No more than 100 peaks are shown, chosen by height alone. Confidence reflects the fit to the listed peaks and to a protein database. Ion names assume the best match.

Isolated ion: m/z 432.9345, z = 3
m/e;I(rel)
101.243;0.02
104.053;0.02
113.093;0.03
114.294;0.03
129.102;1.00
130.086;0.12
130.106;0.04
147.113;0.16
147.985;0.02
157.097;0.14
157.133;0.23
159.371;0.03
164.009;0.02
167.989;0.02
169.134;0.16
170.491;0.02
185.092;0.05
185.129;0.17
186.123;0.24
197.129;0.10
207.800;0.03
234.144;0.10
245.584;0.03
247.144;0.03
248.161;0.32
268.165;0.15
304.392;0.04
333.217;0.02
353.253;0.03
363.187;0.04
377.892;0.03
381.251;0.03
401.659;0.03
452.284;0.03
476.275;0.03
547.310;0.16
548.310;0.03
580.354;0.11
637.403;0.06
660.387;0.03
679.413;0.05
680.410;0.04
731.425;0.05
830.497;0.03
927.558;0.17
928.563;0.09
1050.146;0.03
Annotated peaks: 129.102 [y1-H2O], 248.161 [y2], 157.133 [a2], 927.558 [y9], 185.129 [b2], 547.310 [y5], 147.113 [y1], 268.165 [internal PVA], 130.086 [y1-NH3], 928.563 [y9 isotope], 637.403 [b7], 731.425 [y7], 363.187 [y3], 130.106 [y1-H2O isotope], 452.284 [internal PVAIA], 660.387 [y6], 548.310 [y5 isotope], 381.251 [internal PVAI], 476.275 [y4], 830.497 [y8]
Plausible peptides:
1. IAGKPVAIALDTK (confidence 99%)
Modified residues: none | Chemical formula: C59H105N15O17 | Monoisotopic mass: 1295.7813 Da | Explained intensity: 67% | Residues the ladder does not order: I1-A2, G3-K4

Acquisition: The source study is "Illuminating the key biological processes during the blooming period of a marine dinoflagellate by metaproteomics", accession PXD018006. Organism(s): Prorocentrum donghaiense. Digestion of the proteins employed trypsin. Which instrument and fragmentation? Q Exactive HF and HCD.